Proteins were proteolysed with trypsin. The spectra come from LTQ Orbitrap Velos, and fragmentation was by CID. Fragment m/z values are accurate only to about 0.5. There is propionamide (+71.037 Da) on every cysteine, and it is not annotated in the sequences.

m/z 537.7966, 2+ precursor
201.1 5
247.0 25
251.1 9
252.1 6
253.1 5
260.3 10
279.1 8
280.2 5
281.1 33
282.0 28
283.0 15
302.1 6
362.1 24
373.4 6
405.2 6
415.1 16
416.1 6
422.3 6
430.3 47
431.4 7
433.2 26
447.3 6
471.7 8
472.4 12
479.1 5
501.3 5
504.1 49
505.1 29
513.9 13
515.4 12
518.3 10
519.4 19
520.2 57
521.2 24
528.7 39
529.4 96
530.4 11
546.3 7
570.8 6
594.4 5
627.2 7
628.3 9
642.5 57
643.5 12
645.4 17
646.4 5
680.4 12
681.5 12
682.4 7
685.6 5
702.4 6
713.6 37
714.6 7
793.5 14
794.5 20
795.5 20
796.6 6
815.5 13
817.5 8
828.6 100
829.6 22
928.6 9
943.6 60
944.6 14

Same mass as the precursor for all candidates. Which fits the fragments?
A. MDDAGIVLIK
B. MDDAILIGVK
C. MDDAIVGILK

C; MDDAIVGILK. How many b and y ions does each candidate match? 14 for A, 14 for B and 18 for C.

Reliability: secure
Annotated peaks:
260.3,y2
373.4,y3
430.3,y4
529.4,y5
642.5,y6
713.6,y7
828.6,y8
943.6,y9
472.4,y9(2+)
247.0,b2
362.1,b3
433.2,b4
546.3,b5
645.4,b6
702.4,b7
815.5,b8
928.6,b9
415.1,b4-H2O
405.2,a4
518.3,a5
528.7,precursor-H2O(2+)
416.1,b4-H2O isotope
431.4,y4 isotope
530.4,y5 isotope
643.5,y6 isotope
646.4,b6 isotope
714.6,y7 isotope
829.6,y8 isotope
944.6,y9 isotope